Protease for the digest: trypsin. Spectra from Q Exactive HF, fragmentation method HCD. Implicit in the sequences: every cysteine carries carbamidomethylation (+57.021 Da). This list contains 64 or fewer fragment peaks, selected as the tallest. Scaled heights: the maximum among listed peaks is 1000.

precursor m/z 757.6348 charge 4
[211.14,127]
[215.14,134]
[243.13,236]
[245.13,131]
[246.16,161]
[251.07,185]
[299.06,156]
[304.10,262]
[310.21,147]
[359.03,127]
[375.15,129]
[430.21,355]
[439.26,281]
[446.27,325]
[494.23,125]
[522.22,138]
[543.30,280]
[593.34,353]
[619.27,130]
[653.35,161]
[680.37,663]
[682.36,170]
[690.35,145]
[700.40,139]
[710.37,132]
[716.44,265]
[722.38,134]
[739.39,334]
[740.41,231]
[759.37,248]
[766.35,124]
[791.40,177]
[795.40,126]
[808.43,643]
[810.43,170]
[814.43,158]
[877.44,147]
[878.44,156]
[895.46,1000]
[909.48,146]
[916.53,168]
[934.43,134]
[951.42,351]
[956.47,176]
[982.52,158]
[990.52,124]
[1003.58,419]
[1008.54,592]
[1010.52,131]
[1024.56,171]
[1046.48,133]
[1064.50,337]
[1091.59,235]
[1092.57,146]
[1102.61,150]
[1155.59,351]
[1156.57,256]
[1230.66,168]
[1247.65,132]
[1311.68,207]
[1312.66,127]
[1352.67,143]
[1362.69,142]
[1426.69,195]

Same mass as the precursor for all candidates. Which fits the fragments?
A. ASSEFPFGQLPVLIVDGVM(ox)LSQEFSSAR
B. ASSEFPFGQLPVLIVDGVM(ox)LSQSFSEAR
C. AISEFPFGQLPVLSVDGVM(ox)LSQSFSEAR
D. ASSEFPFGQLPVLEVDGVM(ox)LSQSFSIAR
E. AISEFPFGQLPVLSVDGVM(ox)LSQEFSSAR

The answer is ASSEFPFGQLPVLEVDGVM(ox)LSQSFSIAR, option D.

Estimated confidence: 99%
Ions assigned: y2 = 246.16, y4 = 446.27, y5 = 593.34, y6 = 680.37, y7 = 808.43, y8 = 895.46, y9 = 1008.54, y10 = 1155.59, y12 = 1311.68, y13 = 1426.69, y18^2+ = 982.52, b4 = 375.15, b5 = 522.22, b6 = 619.27, b7 = 766.35, b9 = 951.42, b10 = 1064.50, y7-NH3 = 791.40, y8-H2O = 877.44, y8-NH3 = 878.44, y9-H2O = 990.52, y10-CH4SO = 1091.59, y13-CH4SO = 1362.69, b10-H2O = 1046.48, a5 = 494.23, LP internal = 211.14, LE-CO internal = 215.14, LE internal = 243.13, FP internal = 245.13, LPV internal = 310.21, PFGQ internal = 430.21, PVLE internal = 439.26, PFGQL internal = 543.30, PVLEVD internal = 653.35